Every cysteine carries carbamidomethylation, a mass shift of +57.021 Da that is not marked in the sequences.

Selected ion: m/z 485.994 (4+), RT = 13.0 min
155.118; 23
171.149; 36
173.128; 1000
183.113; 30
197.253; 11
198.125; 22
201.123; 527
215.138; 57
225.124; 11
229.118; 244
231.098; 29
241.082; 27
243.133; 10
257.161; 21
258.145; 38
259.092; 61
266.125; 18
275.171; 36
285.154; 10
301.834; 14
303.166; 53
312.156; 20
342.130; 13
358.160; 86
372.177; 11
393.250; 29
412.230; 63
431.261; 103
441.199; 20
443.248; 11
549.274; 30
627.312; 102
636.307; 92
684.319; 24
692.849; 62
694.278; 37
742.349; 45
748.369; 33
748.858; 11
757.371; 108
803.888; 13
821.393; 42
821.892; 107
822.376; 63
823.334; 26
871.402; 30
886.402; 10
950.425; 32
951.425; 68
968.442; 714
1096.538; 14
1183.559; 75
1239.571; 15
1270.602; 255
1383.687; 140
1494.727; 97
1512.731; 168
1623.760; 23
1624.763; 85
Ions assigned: 275.171 = y2 +QK, 412.230 = y3 +H, 742.349 = y6 +DSQ, 968.442 = y8 +PE, 1096.538 = y9 +K, 1183.559 = y10 +S, 1270.602 = y11 +S, 1383.687 = y12 +I, 1512.731 = y13 +E, 821.393 = y14++ +E, 201.123 = b2 +TV, 257.161 = y2-H2O, 258.145 = y2-NH3, 950.425 = y8-H2O, 951.425 = y8-NH3, 1494.727 = y13-H2O, 1623.760 = y14-H2O, 1624.763 = y14-NH3, 183.113 = b2-H2O, 173.128 = a2, 215.138 = internal-EI-CO, 225.124 = internal-EI-H2O, 229.118 = internal-VE, 231.098 = internal-EE-CO, 241.082 = internal-EE-H2O, 243.133 = internal-EI, 259.092 = internal-EE, 266.125 = internal-QH, 285.154 = internal-SSK-H2O, 303.166 = internal-SSK, 342.130 = internal-PED, 358.160 = internal-VEE, 372.177 = internal-EEI, 694.278 = internal-PEDSQH
Sequence: TVVEEISSKPEDSQHQK
Conf.: almost certain, 99%
Chemical formula: C81H133N23O32 | Calculated monoisotopic mass: 1939.9487 Da | Matched intensity: 80% | Organism: Sordaria macrospora | Precursor neutral mass: 1939.947 Da | Specificity: one end was not made by the enzyme

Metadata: Taxon: Sordaria macrospora. Sample conditions: strain: R19027 (wild type); genotype: wild type; genome: PRJNA391581; material: mycelium; time: 7 days; medium: BMM liquid medium; method: trypsin digestion, pH 8. The enzyme used for digestion was trypsin.